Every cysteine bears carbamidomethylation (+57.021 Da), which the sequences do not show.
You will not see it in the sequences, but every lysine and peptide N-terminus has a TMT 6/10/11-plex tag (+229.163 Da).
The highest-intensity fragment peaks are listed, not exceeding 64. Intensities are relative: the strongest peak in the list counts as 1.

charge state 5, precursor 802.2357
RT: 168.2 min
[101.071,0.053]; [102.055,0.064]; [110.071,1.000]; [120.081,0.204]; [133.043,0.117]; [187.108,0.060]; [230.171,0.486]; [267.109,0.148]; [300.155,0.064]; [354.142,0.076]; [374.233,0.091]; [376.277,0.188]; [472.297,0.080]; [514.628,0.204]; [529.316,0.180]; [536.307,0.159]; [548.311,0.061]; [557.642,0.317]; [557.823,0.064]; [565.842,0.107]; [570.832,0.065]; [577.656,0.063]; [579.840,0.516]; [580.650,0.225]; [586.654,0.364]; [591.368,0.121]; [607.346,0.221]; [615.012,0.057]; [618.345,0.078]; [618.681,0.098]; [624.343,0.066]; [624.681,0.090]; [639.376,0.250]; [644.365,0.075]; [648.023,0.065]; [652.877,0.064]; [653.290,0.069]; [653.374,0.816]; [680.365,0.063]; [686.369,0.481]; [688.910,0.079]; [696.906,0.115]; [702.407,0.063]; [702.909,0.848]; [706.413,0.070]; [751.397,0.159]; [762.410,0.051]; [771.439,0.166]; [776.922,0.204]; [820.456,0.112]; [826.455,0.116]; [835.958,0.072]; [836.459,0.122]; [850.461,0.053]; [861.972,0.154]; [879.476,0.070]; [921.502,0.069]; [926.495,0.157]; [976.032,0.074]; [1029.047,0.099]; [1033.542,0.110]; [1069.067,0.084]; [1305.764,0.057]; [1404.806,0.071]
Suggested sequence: CKPVNTFVHESLADVQ[+0.9840]AVCSQKNVACK [90%] / CKPVNTFVHESLADVQAVCSQKNVACK picked at isotope +1 [5%]
The extra dalton could be deamidation or an isotope peak.
Modified residues: deamidation on Q16; Formula: C162[13C]16H292N42[15N]4O51S3; Theoretical neutral mass: 4006.1250 Da; Precursor error: +4.3 ppm; Share of listed intensity explained: 83%; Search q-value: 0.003; Protein match: Ribonuclease pancreatic (RNASE1, P61823); Location: 66-92; Taxon: Bos taurus; Order not shown by the fragments: C1-K2, P3-V4, S20-K22
Peak assignments (first sequence): 110.07 = immonium H; 702.91 = b8++; 653.37 = b7++; 579.84 = b6++; 230.17 = tag ion; 686.37 = b14+++; 586.65 = b11+++; 557.64 = b10+++; 607.35 = y3; 120.08 = immonium F; 514.63 = b9+++; 776.92 = y9++; 376.28 = y1; 529.32 = b5++; 771.44 = b9++; 536.31 = y2; 926.50 = y12++; 861.97 = y11++; 267.11 = internal HE; 836.46 = b10++ 13C; 133.04 = immonium C(cam); 826.46 = y10++; 696.91 = y8++; 820.46 = y5; 1033.54 = y14++; 1029.05 = b14++; 374.23 = b2++; 624.68 = b12+++ 13C; 1069.07 = y15++; 472.30 = b4++; 354.14 = internal HES; 644.37 = b7-H2O++; 976.03 = y13++; 835.96 = b10++; 1404.81 = b8; 706.41 = y4; 879.48 = b11++; 624.34 = b12+++; 648.02 = b13+++; 570.83 = b6-H2O++; 300.16 = internal LAD; 102.06 = immonium E; 101.07 = immonium Q; 762.41 = b16+++

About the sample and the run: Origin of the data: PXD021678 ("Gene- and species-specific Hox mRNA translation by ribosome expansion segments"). Sample from Mus musculus. Sample conditions: strain: C3H/10T1/2; material: cell lysate; extract: 4xS1m aptamer RNA pulldown, RNase A eluate. Digested with trypsin. The fragmentation method was HCD, and the measurements were made on LTQ Orbitrap Elite.